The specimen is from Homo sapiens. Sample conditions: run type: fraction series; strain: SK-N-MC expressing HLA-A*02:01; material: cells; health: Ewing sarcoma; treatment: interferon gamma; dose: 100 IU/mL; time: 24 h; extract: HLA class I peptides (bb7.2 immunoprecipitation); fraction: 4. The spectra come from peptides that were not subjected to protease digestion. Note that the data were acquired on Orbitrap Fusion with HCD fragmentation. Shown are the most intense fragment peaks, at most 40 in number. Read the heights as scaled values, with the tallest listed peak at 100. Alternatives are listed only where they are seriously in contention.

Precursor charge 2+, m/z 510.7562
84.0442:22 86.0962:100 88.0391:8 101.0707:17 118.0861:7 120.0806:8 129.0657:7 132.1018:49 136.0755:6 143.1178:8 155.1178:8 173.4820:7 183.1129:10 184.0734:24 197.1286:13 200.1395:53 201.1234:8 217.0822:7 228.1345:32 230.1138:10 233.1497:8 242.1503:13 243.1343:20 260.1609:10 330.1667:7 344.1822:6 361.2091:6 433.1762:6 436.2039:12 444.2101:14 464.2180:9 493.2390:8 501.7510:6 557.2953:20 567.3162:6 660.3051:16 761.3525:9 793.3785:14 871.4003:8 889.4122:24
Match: NLTDICTQL
P(correct): 99%
Competing matches: -
PTMs: none | Formula: C42H73N11O16S | Precursor error: +2.1 ppm | Matched intensity: 78% | Bond coverage: 6 of 8 | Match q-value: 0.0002 | From protein: Phosphatidylinositol 3,4,5-trisphosphate-dependent Rac exchanger 1 protein (PREX1, Q8TCU6) | Protein positions: 264-272 | Organism: Homo sapiens
Peaks accounted for: 86.10 [L/I immonium]; 200.14 [a2]; 132.10 [y1]; 228.13 [b2]; 889.41 [b8]; 84.04 [Q-NH3 immonium]; 243.13 [y2-NH3]; 557.30 [b5]; 101.07 [Q immonium]; 660.31 [b6]; 793.38 [y7]; 444.21 [b4]; 242.15 [y2-H2O]; 230.11 [int(TQ)]; 260.16 [y2]; 464.22 [y4]; 761.35 [b7]; 88.04 [D immonium]; 871.40 [b8-H2O]; 330.17 [int(LTD)]; 217.08 [int(TD)]; 344.18 [y3-NH3]; 361.21 [y3]; 433.18 [int(TDIC)]; 501.75 [precursor-H2O^2]